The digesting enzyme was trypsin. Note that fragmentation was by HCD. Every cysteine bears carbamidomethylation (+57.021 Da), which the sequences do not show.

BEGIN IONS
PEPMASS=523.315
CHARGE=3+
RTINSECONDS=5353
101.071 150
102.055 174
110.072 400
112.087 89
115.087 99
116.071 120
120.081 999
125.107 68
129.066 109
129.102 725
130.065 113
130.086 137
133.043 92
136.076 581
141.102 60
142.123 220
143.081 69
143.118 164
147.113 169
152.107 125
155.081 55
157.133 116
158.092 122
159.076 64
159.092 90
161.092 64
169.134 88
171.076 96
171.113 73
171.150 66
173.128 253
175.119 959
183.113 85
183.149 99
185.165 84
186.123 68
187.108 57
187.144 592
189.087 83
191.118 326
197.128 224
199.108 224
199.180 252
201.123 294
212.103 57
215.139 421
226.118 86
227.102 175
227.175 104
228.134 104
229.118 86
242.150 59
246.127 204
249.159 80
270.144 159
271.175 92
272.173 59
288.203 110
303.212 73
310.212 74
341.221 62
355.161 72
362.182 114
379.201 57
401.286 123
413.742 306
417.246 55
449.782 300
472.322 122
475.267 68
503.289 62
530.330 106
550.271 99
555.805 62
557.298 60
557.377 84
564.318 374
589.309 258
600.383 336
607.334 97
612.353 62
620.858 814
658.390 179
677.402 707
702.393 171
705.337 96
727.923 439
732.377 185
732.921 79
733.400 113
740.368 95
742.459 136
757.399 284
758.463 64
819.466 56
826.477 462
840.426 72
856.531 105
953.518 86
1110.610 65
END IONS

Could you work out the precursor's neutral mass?
1566.923 Da, from (m/z − 1.00728) × 3.

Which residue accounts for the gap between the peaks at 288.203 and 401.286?
Difference 113.083, in line with leucine or isoleucine (L/I) (residue mass 113.084).

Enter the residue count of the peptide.
Length: 14 residues.

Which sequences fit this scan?
LTILNDRGQGVLIR
Match probability: 0.99

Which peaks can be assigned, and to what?
101.07 imm(Q); 112.09 imm(R-NH3); 158.09 y_1-NH3; 175.12 y_1; 187.14 a_2; 197.13 b_2-H2O; 215.14 b_2; 271.18 y_2-NH3; 288.20 y_2; 310.21 b_3-H2O; 401.29 y_3; 413.74 b_7++; 449.78 y_8++; 555.81 y_10-NH3++; 557.38 y_5; 564.32 y_10++; 620.86 y_11++; 677.40 y_12++; 727.92 y_13++; 742.46 y_7; 826.48 b_7; 1110.61 y_10-NH3

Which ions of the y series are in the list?
y1, y2, y3, y5, y7, y8, y10, y11, y12 and y13.